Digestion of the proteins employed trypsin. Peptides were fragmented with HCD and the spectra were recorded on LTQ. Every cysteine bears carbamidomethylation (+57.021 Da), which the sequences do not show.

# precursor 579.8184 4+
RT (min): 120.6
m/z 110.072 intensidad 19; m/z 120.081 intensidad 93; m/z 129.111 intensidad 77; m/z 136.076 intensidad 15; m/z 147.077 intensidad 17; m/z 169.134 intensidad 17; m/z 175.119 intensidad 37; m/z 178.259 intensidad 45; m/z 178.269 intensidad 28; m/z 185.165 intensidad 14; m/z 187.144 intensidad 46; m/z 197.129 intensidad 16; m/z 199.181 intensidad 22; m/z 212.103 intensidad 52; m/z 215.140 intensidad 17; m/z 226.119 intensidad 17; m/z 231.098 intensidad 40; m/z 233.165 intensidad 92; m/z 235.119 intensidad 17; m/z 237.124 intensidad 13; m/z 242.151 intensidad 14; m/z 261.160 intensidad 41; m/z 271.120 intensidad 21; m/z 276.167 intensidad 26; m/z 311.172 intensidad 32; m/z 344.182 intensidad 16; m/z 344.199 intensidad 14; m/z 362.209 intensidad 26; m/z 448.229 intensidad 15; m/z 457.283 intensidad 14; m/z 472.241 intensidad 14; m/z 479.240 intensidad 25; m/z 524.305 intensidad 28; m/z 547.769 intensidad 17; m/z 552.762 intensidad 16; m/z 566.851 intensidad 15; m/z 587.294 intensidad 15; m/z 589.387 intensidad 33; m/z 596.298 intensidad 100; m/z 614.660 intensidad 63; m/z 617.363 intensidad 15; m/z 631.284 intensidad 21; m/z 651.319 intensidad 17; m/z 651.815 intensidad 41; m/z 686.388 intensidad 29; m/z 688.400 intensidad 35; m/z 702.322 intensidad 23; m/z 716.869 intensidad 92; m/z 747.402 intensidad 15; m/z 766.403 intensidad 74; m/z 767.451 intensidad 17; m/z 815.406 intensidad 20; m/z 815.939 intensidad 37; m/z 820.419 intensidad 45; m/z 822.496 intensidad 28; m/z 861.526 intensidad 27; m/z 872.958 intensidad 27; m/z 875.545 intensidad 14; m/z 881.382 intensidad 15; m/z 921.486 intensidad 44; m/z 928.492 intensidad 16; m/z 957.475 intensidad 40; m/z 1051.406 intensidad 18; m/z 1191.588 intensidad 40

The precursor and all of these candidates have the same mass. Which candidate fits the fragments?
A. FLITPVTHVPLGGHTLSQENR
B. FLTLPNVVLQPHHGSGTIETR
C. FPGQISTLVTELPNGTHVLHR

Selected: B, FLTLPNVVLQPHHGSGTIETR.

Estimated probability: 0.99
Fragment annotation:
immonium H: 110.072
immonium F: 120.081
y1: 175.119
LT-CO internal: 187.144
LT-H2O internal: 197.129
PN internal: 212.103
LT internal: 215.140
QP internal: 226.119
ET internal: 231.098
a2: 233.165
PH internal: 235.119
LQ internal: 242.151
b2: 261.160
y2: 276.167
PNV internal: 311.172
TIE internal: 344.182
b3-H2O: 344.199
b3: 362.209
b4-H2O: 457.283
y9++: 479.240
y10++: 547.769
y11-H2O++: 587.294
y11++: 596.298
y17+++: 614.660
y12-H2O++: 651.319
y12-NH3++: 651.815
b6: 686.388
y13++: 716.869
y14++: 766.403
b7-H2O: 767.451
y15++: 815.939
y8: 820.419
y16++: 872.958
y17++: 921.486
y9: 957.475
y11: 1191.588